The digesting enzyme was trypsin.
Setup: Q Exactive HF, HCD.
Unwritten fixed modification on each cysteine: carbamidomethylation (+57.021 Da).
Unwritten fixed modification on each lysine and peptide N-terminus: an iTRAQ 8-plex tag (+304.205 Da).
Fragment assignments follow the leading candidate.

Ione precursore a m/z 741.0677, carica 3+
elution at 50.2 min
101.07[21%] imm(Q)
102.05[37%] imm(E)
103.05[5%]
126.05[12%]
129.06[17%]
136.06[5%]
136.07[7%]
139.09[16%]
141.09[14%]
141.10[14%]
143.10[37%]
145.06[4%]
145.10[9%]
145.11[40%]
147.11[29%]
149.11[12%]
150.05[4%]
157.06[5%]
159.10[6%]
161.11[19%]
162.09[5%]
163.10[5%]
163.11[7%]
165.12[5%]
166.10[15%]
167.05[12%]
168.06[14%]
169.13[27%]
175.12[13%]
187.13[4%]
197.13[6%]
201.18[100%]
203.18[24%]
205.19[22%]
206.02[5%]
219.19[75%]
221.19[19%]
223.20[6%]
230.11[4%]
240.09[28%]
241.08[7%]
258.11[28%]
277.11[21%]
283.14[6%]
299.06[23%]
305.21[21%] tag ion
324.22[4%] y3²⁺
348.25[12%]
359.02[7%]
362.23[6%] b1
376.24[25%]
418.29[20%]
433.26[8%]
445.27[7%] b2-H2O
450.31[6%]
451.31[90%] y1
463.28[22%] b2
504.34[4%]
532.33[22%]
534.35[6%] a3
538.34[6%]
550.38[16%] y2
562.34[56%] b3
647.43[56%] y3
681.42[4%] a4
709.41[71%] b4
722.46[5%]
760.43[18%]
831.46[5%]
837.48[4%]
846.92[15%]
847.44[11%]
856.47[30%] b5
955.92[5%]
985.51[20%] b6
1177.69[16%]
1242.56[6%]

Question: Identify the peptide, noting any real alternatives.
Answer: GTVFFEQESSGTPVK (very high)

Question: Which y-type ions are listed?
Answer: y1, y2 and y3.

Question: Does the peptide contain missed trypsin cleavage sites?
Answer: No.